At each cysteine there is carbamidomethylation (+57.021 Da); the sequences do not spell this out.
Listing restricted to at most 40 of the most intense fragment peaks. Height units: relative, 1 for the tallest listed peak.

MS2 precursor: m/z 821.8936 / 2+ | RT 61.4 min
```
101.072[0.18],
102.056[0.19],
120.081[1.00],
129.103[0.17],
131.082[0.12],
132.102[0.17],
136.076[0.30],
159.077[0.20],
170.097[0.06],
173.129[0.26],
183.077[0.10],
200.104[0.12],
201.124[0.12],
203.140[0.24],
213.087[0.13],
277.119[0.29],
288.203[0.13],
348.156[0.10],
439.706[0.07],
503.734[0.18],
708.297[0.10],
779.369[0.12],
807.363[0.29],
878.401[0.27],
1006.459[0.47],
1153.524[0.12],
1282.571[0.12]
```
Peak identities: y1+ +L (132.10), y2+ +A (203.14), b6+ (708.30), b7+ +V (807.36), b8+ +A (878.40), b8++ (439.71), b9+ +Q (1006.46), b9++ (503.73), b10+ +F (1153.52), b11+ +E (1282.57), a7+ (779.37), int. AS-CO (131.08), int. AS (159.08), int. AQ (200.10), int. FE (277.12), int. FEA (348.16), Q immonium (101.07), E immonium (102.06), F immonium (120.08), Y immonium (136.08)
Candidate sequences: {"DSGREYVAQFEASAL": 0.99}
Share of listed intensity explained: 83%; Bond coverage: 8 of 14; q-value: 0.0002; Taxon: Equus caballus; Residues the ladder does not order: D1-Y6, A12-S13

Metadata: The sample material stems from Equus caballus. The sample: material: synovial fluid; extract: ProteoMiner depleted. Protease for the digest: trypsin. The spectra were recorded on Q Exactive.